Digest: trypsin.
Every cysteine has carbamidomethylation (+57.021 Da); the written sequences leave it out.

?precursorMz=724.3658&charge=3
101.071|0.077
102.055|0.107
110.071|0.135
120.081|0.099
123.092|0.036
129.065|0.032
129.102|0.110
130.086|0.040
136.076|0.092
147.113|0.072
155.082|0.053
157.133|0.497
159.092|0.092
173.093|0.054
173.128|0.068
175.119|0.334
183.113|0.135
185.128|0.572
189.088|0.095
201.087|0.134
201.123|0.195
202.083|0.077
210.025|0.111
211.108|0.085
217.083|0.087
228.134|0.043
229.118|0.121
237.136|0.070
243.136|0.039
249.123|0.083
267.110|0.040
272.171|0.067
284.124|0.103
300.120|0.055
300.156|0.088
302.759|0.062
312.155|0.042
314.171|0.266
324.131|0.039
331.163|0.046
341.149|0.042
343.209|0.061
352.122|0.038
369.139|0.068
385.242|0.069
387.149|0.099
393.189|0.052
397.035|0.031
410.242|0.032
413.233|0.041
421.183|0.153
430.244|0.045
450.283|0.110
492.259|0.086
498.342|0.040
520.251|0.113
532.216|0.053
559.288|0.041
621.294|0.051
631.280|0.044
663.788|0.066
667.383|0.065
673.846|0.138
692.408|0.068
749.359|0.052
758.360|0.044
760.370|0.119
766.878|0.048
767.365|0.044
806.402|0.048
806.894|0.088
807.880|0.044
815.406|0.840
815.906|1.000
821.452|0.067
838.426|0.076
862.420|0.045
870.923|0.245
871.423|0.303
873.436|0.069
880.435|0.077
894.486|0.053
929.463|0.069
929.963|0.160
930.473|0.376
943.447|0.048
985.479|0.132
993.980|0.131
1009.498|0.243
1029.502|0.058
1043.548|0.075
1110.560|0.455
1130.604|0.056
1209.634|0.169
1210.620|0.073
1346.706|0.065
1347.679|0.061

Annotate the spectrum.
102.055 -> immonium E, 110.071 -> immonium H, 120.081 -> immonium F, 155.082 -> int. PG, 157.133 -> a2, 173.093 -> int. AQ[+0.9840]-CO, 173.128 -> int. VT-CO, 175.119 -> y1, 183.113 -> int. VT-H2O, 185.128 -> b2, 201.087 -> int. AQ[+0.9840], 201.123 -> int. VT, 229.118 -> int. Q[+0.9840]V, 237.136 -> int. HV, 243.136 -> int. EL, 267.110 -> int. EH, 284.124 -> int. EPG, 300.156 -> int. AQ[+0.9840]V, 314.171 -> b3, 324.131 -> int. GEH, 421.183 -> int. PGEH, 450.283 -> y3, 520.251 -> int. PGEHV, 621.294 -> int. PGEHVT, 673.846 -> y11 2+, 692.408 -> y5, 758.360 -> y13-NH3 2+, 766.878 -> y13 2+, 806.402 -> y14-H2O 2+, 806.894 -> y14-NH3 2+, 815.406 -> y14 2+, 815.906 -> y14 2+ iso1, 821.452 -> y6, 870.923 -> y15-H2O 2+, 871.423 -> y15-NH3 2+, 929.463 -> y16 2+, 985.479 -> y17-NH3 2+, 993.980 -> y17 2+, 1029.502 -> y18 2+, 1110.560 -> y9, 1209.634 -> y10

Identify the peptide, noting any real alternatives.
1) LAQ[+0.9840]VEPGEHVTGMELEFKR (prob. 99%)

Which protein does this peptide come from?
Receptor-type tyrosine-protein phosphatase S (Ptprs, B0V2N1, Mus musculus), residues 1627 to 1645; it is shared, with other genes numbering 3.